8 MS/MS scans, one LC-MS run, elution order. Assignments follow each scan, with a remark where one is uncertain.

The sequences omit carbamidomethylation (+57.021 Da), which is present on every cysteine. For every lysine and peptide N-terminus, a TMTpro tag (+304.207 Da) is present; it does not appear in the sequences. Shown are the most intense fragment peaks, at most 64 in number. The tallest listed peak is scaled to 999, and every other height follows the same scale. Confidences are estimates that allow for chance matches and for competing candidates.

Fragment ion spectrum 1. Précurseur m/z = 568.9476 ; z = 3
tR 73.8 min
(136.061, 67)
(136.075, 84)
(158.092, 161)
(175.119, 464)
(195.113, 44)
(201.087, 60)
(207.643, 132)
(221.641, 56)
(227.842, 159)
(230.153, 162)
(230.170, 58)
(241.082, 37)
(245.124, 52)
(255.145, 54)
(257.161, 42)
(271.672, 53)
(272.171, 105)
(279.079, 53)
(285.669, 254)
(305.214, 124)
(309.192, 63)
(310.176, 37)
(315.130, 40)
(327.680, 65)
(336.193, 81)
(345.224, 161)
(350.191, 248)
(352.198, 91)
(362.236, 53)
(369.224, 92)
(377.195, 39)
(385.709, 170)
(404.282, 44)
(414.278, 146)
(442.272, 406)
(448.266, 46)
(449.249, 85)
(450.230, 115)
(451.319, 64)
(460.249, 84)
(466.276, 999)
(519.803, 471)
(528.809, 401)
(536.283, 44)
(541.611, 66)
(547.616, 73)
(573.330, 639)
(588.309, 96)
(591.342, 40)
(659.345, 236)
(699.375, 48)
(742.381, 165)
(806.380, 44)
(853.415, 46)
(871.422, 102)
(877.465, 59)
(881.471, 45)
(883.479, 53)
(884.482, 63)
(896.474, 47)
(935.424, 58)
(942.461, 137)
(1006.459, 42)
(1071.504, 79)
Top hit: HQEAEM(+15.99)AQN(+0.98)AVR
Estimated probability: 98%
Mods: oxidation on M6 and deamidation on N9 | Monoisotopic mass: 1703.8222 Da | Intensity explained: 43% | Species: Homo sapiens | Residues whose order the peaks leave open: A10-V11
Assigned peaks: 175.119 -> y1 +R | 345.224 -> y3 +AV | 460.249 -> y4 +N(+0.98) | 588.309 -> y5 +Q | 659.345 -> y6 +A | 806.380 -> y7 +M(+15.99) | 935.424 -> y8 +E | 1006.459 -> y9 +A | 442.272 -> b1 +H | 221.641 -> b1^2 | 285.669 -> b2^2 +Q | 699.375 -> b3 +E | 350.191 -> b3^2 | 385.709 -> b4^2 +A | 450.230 -> b5^2 +E | 158.092 -> y1-NH3 | 257.161 -> y2-NH3 | 742.381 -> y7-CH4SO | 871.422 -> y8-CH4SO | 942.461 -> y9-CH4SO | 1071.504 -> y10-CH4SO | 377.195 -> b4-NH3^2 | 414.278 -> a1 | 547.616 -> prec-CH4SO^3 | 315.130 -> AQN(+0.98) internal | 305.214 -> whole tag

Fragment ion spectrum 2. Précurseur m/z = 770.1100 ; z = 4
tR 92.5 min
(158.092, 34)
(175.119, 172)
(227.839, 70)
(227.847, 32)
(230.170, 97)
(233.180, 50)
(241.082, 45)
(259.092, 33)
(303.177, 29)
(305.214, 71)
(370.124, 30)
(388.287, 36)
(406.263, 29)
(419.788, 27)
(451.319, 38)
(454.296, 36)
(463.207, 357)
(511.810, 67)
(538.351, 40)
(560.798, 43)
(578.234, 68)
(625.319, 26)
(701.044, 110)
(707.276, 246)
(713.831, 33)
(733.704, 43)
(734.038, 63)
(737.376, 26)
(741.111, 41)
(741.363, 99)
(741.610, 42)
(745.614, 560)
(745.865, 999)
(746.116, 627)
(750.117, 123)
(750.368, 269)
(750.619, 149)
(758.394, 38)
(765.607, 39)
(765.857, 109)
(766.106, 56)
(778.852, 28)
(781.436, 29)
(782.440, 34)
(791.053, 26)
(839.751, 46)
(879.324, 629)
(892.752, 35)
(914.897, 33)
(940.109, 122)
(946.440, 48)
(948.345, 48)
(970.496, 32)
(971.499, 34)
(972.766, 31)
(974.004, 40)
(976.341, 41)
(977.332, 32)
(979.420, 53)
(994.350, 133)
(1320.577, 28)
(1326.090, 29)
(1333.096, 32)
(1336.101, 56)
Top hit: TKS(+79.97)DESGEEKN(+0.98)GDEDCQR
Estimated probability: 90%
Mods: phosphorylation on S3 and deamidation on N11 | Monoisotopic mass: 3076.4114 Da | Intensity explained: 71% | Species: Homo sapiens | Residues whose order the peaks leave open: S3-D4, S6-E9, G12-D13
Assigned peaks: 175.119 -> y1 +R | 303.177 -> y2 +Q | 463.207 -> y3 +C | 578.234 -> y4 +D | 707.276 -> y5 +E | 879.324 -> y7 +GD | 994.350 -> y8 +N(+0.98) | 713.831 -> y9^2 +K | 914.897 -> y13^2 | 979.420 -> y14^2 +E | 406.263 -> b1 +T | 419.788 -> b2^2 +K | 560.798 -> b4^2 +S(+79.97)D | 625.319 -> b5^2 +E | 733.704 -> b11^3 | 791.053 -> b13^3 +GD | 158.092 -> y1-NH3 | 976.341 -> y8-H2O | 977.332 -> y8-NH3 | 454.296 -> b3-H3PO4^2 | 511.810 -> b4-H3PO4^2 | 745.614 -> prec-H3PO4^4 | 765.607 -> prec-H2O^4 | 765.857 -> prec-NH3^4 | 241.082 -> EE-H2O internal | 259.092 -> EE internal | 305.214 -> whole tag | 734.038 -> b11^3 M+1 | 745.865 -> prec-H3PO4^4 M+1 | 746.116 -> prec-H3PO4^4 M+2 | 766.106 -> prec-NH3^4 M+1

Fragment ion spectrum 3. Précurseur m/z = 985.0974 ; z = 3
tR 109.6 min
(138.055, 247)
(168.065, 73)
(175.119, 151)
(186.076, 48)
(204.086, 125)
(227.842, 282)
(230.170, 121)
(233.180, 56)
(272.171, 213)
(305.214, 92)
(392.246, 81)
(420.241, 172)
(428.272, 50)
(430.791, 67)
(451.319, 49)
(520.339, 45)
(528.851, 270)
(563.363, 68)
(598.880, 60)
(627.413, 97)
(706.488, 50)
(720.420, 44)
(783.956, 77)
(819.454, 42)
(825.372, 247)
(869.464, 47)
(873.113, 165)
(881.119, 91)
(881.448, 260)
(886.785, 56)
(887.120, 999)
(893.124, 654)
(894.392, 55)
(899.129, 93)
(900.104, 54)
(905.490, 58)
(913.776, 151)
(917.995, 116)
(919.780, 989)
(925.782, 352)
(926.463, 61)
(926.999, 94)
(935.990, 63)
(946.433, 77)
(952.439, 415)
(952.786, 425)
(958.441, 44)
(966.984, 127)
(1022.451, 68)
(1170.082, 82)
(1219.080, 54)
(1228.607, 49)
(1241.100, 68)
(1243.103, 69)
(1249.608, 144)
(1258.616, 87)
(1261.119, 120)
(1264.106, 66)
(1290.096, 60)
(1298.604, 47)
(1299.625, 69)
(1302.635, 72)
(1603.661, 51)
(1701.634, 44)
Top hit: SCGTDS(+79.97)QS(+79.97)ENEAS(+79.97)PVKRPR
Estimated probability: 95%
Mods: phosphorylation on S6, phosphorylation on S8 and phosphorylation on S13 | Monoisotopic mass: 2952.2736 Da | Intensity explained: 20% | Species: Homo sapiens | Residues whose order the peaks leave open: C2-D5, S6-S13, P14-V15
Assigned peaks: 175.119 -> y1 +R | 272.171 -> y2 +P | 428.272 -> y3 +R | 430.791 -> y4^2 +K | 528.851 -> y6^2 +PV | 392.246 -> b1 +S | 825.372 -> b5 | 520.339 -> y6-NH3^2 | 563.363 -> y7-H3PO4^2 | 598.880 -> y8-H3PO4^2 | 720.420 -> y10-H3PO4^2 | 894.392 -> b6-H3PO4 | 1022.451 -> b7-H3PO4 | 952.439 -> prec-H3PO4^3 | 305.214 -> whole tag

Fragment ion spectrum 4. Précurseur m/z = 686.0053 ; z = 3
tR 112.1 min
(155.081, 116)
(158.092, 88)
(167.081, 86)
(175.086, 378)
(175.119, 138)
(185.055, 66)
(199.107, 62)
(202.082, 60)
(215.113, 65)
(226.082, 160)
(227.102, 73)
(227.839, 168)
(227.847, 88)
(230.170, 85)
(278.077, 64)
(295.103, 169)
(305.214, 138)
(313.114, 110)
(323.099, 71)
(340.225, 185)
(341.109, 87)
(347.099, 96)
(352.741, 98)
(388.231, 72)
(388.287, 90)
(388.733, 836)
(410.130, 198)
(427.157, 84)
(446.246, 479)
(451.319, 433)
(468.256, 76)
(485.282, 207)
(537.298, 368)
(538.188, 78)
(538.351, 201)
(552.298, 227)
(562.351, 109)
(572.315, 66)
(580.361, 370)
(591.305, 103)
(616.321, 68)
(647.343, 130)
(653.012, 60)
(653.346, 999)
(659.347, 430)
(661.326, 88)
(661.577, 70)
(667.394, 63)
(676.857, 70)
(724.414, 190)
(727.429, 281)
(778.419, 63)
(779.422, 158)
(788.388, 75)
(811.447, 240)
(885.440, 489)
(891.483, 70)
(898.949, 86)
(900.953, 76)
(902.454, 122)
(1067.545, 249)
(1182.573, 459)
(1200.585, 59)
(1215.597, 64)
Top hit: RVT(+79.97)N(+0.98)DISPESSPGVGR
Estimated probability: 80%
Not ruled out: RVTNDIS(+79.97)PESSPGVGR isolated at M+1 (10%)
Species: Homo sapiens
Assigned peaks under the best match: 175.119 -> y1 +R | 388.231 -> y4 +GVG | 485.282 -> y5 +P | 572.315 -> y6 +S | 659.347 -> y7 +S | 788.388 -> y8 +E | 885.440 -> y9 +P | 1200.585 -> y12 +DIS | 158.092 -> y1-NH3 | 215.113 -> y2-NH3 | 468.256 -> y5-NH3 | 1067.545 -> y11-H2O | 1182.573 -> y12-H2O | 537.298 -> b7-H3PO4^2 | 653.346 -> prec-H3PO4^3 | 305.214 -> whole tag

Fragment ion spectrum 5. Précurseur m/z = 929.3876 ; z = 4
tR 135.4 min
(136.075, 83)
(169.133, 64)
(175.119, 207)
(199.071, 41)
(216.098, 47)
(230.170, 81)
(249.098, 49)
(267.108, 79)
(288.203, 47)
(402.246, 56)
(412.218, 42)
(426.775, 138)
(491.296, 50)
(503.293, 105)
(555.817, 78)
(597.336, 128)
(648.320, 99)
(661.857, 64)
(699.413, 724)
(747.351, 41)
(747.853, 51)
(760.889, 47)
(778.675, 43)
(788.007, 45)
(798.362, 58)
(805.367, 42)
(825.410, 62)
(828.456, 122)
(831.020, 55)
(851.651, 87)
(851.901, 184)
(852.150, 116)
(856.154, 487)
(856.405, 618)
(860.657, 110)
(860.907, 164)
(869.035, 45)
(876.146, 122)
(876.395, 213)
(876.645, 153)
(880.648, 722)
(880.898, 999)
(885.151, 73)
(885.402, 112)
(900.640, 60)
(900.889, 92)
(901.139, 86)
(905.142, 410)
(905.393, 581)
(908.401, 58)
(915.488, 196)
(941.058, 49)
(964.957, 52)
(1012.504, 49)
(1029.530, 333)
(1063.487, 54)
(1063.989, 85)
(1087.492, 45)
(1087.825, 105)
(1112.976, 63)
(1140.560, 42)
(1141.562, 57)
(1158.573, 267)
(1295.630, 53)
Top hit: KDEET(+79.97)EES(+79.97)EYDS(+79.97)EHENSEPVTNIR
Estimated probability: 70%
Not ruled out: KDEET(+79.97)EESEY(+79.97)DS(+79.97)EHENSEPVTNIR (25%)
Species: Homo sapiens
Assigned peaks under the best match: 175.119 -> y1 +R | 288.203 -> y2 +I | 402.246 -> y3 +N | 503.293 -> y4 +T | 699.413 -> y6 +PV | 828.456 -> y7 +E | 915.488 -> y8 +S | 1029.530 -> y9 +N | 1158.573 -> y10 +E | 1295.630 -> y11 +H | 648.320 -> y11^2 | 426.775 -> b2^2 +KD | 491.296 -> b3^2 +E | 555.817 -> b4^2 +E | 1012.504 -> y9-NH3 | 1140.560 -> y10-H2O | 747.351 -> y13-H3PO4^2 | 597.336 -> b5-H3PO4^2 | 661.857 -> b6-H3PO4^2 | 412.218 -> PVTN internal | 136.075 -> Y immonium | 747.853 -> y13-H3PO4^2 M+1 | 1141.562 -> y10-H2O M+1

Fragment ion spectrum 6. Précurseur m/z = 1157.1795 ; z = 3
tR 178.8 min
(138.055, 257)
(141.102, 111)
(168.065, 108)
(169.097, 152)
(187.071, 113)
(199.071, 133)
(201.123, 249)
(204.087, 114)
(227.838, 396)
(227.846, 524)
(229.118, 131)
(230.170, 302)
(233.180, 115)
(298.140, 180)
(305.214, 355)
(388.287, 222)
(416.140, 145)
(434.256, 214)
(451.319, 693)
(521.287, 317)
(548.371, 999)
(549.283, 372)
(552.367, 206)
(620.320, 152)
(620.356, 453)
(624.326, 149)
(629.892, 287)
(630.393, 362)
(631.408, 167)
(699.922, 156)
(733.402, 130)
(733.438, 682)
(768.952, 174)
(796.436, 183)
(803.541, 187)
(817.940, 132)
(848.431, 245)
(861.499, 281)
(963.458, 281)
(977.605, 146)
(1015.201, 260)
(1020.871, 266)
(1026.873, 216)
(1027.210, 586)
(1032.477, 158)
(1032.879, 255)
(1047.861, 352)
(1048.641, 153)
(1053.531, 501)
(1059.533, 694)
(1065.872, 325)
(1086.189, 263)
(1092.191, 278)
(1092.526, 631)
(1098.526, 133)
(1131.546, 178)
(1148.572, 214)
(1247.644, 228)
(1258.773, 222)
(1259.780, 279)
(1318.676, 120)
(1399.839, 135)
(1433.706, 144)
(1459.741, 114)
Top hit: EDALDDS(+79.97)VSS(+79.97)S(+79.97)SVHAS(+79.97)PLASSPVRK
Estimated probability: 30%
Not ruled out: EDALDDS(+79.97)VS(+79.97)SS(+79.97)SVHAS(+79.97)PLASSPVRK (20%); EDALDDSVS(+79.97)S(+79.97)S(+79.97)SVHAS(+79.97)PLASSPVRK (15%); EDALDDS(+79.97)VS(+79.97)S(+79.97)SSVHAS(+79.97)PLASSPVRK (10%)
Assigned peaks under the best match: 451.319 -> y1 +K | 803.541 -> y4 +PVR | 977.605 -> y6 +SS | 1048.641 -> y7 +A | 1258.773 -> y9 +PL | 629.892 -> y9^2 | 434.256 -> b1 +E | 549.283 -> b2 +D | 620.320 -> b3 +A | 733.402 -> b4 +L | 848.431 -> b5 +D | 963.458 -> b6 +D | 699.922 -> y11-H3PO4^2 | 861.499 -> y14-H3PO4^2 | 1032.477 -> b7-H3PO4 | 1131.546 -> b8-H3PO4 | 521.287 -> a2 | 305.214 -> whole tag | 630.393 -> y9^2 M+1 | 1259.780 -> y9 M+1

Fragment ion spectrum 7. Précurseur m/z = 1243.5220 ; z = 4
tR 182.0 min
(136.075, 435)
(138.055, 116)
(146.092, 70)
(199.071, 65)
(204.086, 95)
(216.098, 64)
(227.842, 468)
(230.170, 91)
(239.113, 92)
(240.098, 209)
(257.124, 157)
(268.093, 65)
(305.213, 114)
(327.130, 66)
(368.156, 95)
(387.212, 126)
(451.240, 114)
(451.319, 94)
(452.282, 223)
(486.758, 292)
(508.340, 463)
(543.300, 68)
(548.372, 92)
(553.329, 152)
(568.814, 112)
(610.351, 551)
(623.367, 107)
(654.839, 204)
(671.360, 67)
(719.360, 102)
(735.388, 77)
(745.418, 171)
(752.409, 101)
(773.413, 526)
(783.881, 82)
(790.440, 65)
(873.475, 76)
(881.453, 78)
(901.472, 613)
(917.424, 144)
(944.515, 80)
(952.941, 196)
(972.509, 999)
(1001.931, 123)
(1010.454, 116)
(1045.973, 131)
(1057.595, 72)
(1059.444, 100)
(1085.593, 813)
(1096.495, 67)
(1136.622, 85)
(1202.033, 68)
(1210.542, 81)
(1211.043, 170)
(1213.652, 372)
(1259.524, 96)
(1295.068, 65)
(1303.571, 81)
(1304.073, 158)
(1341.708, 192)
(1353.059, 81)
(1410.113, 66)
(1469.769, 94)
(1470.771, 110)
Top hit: FTGYQAIQQQSS(+79.97)SETEGEGGNTADAS(+79.97)S(+79.97)EEEGDRVEEDGK
Estimated probability: 30%
Not ruled out: FTGYQAIQQQSSS(+79.97)ETEGEGGNTADAS(+79.97)S(+79.97)EEEGDRVEEDGK (30%); FTGYQAIQQQS(+79.97)SSETEGEGGNTADAS(+79.97)S(+79.97)EEEGDRVEEDGK (20%); FTGYQAIQQQSSSET(+79.97)EGEGGNTADAS(+79.97)S(+79.97)EEEGDRVEEDGK (15%)
Species: Homo sapiens
Assigned peaks under the best match: 451.319 -> y1 +K | 508.340 -> y2 +G | 623.367 -> y3 +D | 752.409 -> y4 +E | 881.453 -> y5 +E | 1136.622 -> y7 +RV | 568.814 -> y7^2 | 654.839 -> y9^2 +GD | 719.360 -> y10^2 +E | 783.881 -> y11^2 +E | 452.282 -> b1 +F | 553.329 -> b2 +T | 610.351 -> b3 +G | 773.413 -> b4 +Y | 901.472 -> b5 +Q | 972.509 -> b6 +A | 1085.593 -> b7 +I | 1213.652 -> b8 +Q | 1341.708 -> b9 +Q | 1469.769 -> b10 +Q | 735.388 -> y4-NH3 | 1001.931 -> y15-H3PO4^2 | 1059.444 -> y16-H3PO4^2 | 1259.524 -> y21-H3PO4^2 | 745.418 -> a4 | 873.475 -> a5 | 944.515 -> a6 | 1057.595 -> a7 | 216.098 -> QS internal | 257.124 -> QQ internal | 136.075 -> Y immonium | 305.213 -> whole tag | 1470.771 -> b10 M+1

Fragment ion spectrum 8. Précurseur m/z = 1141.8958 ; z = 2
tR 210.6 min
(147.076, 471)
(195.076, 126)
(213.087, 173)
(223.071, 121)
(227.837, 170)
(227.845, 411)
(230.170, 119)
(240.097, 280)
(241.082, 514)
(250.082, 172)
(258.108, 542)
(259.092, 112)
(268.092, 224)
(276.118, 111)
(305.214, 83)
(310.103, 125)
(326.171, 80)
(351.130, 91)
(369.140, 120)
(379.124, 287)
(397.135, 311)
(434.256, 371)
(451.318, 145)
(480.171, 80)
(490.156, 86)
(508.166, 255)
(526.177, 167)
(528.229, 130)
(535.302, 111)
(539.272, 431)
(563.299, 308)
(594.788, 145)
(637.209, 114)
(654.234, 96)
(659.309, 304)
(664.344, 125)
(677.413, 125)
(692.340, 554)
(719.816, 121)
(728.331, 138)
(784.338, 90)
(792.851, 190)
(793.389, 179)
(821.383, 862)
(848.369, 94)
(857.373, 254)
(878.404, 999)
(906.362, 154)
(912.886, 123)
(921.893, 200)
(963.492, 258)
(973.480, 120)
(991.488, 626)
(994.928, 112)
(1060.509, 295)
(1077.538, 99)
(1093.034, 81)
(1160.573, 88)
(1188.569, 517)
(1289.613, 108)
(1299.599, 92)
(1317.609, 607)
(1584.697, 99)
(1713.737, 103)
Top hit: EEEEGIS(+79.97)QES(+79.97)S(+79.97)EEEQ
Estimated probability: 98%
Mods: phosphorylation on S7, phosphorylation on S10 and phosphorylation on S11 | Monoisotopic mass: 2281.7762 Da | Intensity explained: 49% | Species: Homo sapiens | Residues whose order the peaks leave open: S7-E13
Assigned peaks: 147.076 -> y1 +Q | 276.118 -> y2 +E | 434.256 -> b1 +E | 563.299 -> b2 +E | 692.340 -> b3 +E | 821.383 -> b4 +E | 878.404 -> b5 +G | 991.488 -> b6 +I | 258.108 -> y2-H2O | 259.092 -> y2-NH3 | 973.480 -> b6-H2O | 1060.509 -> b7-H3PO4 | 1188.569 -> b8-H3PO4 | 1317.609 -> b9-H3PO4 | 535.302 -> a2 | 664.344 -> a3 | 793.389 -> a4 | 963.492 -> a6 | 305.214 -> whole tag

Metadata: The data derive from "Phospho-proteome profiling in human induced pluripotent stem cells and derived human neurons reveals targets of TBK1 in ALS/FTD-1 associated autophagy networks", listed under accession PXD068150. organism=Homo sapiens. The study identifies TBK1 phosphorylation targets linked to ALS/FTD by comparing isogenic induced pluripotent stem cell lines with different TBK1 genotypes, both as proliferating stem cells and as induced excitatory neurons. Samples were multiplexed with TMTpro 18-plex labels and analysed by phosphoproteomics normalised to protein abundance. The proteins underwent trypsin digestion. Fragmentation: HCD.